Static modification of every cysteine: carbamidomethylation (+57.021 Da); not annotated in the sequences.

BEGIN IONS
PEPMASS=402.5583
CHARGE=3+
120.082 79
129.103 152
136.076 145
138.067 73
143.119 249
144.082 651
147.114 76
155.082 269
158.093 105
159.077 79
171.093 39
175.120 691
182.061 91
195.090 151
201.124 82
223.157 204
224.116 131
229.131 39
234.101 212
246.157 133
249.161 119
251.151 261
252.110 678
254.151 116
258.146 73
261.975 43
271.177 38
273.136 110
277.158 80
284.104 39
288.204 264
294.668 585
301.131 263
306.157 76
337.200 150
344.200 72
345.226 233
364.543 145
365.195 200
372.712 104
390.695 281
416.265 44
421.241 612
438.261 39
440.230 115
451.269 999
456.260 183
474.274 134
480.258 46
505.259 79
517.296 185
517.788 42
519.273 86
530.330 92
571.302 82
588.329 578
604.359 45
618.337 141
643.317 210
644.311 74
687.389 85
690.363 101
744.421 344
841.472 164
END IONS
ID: GGHLPGVHYIR, 0.99
PTMs: none; Molecular formula: C55H84N18O13; Monoisotopic mass: 1204.6465 Da; Mass error: +5.4 ppm; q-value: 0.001; Measured neutral mass: 1204.653 Da; Specificity: one end was not made by the enzyme
Ion assignments:
imm Y 136.08
internal PG 155.08
y1-NH3 158.09
y1 175.12
internal GH 195.09
internal HL-CO 223.16
a3 224.12
b3-H2O 234.10
internal YI-CO 249.16
internal HL 251.15
b3 252.11
internal PGV 254.15
y2-NH3 271.18
internal HY-CO 273.14
internal YI 277.16
y2 288.20
y4^2+ 294.67
internal HY 301.13
a4 337.20
y5^2+ 344.20
y9^3+ 364.54
b4 365.20
y6^2+ 372.71
y7^2+ 421.24
y3 451.27
b6 519.27
y4-NH3 571.30
y4 588.33
b7 618.34
y6 744.42
y7 841.47

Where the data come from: The sample analysed here came from Arabidopsis thaliana. Sample details: strain: Col-0; genotype: wild type; material: seedlings (cotyledons); treatment: lincomycin; time: 6 days after sowing; extract: soluble protein fraction. The enzyme used for digestion was trypsin. Instrument of acquisition: Q Exactive.